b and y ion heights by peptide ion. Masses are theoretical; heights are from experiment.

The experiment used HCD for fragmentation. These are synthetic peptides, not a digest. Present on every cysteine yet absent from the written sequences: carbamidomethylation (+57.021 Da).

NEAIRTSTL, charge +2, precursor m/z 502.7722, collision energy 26
132.102   14 y1
233.150   14 y2
244.093   57 b2
315.130   26 b3
386.701   2 b7(2+)
421.229   2 y4
428.214   8 b4
437.225   2 b8(2+)
577.330   29 y5
584.315   4 b5
685.363   2 b6
690.414   41 y6
761.452   100 y7
772.395   9 b7
873.442   10 b8
890.494   5 y8

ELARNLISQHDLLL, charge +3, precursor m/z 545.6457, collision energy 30
132.102   54 y1
243.134   5 b2
245.186   9 y2
349.203   3 b6(2+)
470.272   1 b4
581.820   6 b10(2+)
584.315   4 b5
610.356   2 y5
639.333   100 b11(2+)
695.875   57 b12(2+)
697.399   16 b6
738.414   6 y6
752.418   14 b13(2+)
810.483   6 b7
825.446   8 y7
897.515   1 b8
1025.574   6 b9

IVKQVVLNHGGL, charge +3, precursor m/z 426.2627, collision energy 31
132.102   9 y1
189.123   3 y2
213.160   24 b2
235.160   2 b4(2+)
246.145   2 y3
249.127   1 y5(2+)
284.694   7 b5(2+)
305.669   6 y6(2+)
341.255   9 b3
355.203   2 y7(2+)
383.204   80 y4
469.313   36 b4
497.247   51 y5
532.814   23 y10(2+)
568.382   54 b5
573.343   2 b11(2+)
582.348   15 y11(2+)
610.331   100 y6
709.399   29 y7
808.468   14 y8
936.526   9 y9

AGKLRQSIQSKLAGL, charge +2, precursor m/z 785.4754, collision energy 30
132.102   2 y1
189.123   4 y2
257.161   2 b3
260.160   2 y3
370.245   2 b4
373.245   4 y4
491.793   7 b9(2+)
501.340   6 y5
526.346   2 b5
535.309   9 b10(2+)
588.372   7 y6
599.357   61 b11(2+)
654.405   4 b6
655.899   100 b12(2+)
691.417   96 b13(2+)
716.430   3 y7
719.928   29 b14(2+)
741.437   5 b7
854.521   17 b8
982.579   26 b9
1069.611   12 b10
1197.706   12 b11
1200.706   2 y11
1310.790   2 b12

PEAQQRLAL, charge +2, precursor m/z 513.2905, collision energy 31
132.102   15 y1
203.139   6 y2
227.103   49 b2
298.140   14 b3
355.683   18 b6(2+)
412.225   23 b7(2+)
426.198   3 b4
447.743   16 b8(2+)
472.324   8 y4
600.383   21 y5
710.358   5 b6
728.441   35 y6
799.478   100 y7
823.442   4 b7
928.521   68 y8

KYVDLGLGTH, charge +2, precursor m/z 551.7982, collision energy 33
156.077   100 y1
257.124   26 y2
292.166   19 b2
314.146   45 y3
391.234   15 b3
427.230   12 y4
484.251   45 y5
506.261   14 b4
597.336   43 y6
619.345   8 b5
712.362   49 y7
789.451   9 b7
811.431   76 y8
846.472   7 b8
947.520   7 b9
974.494   58 y9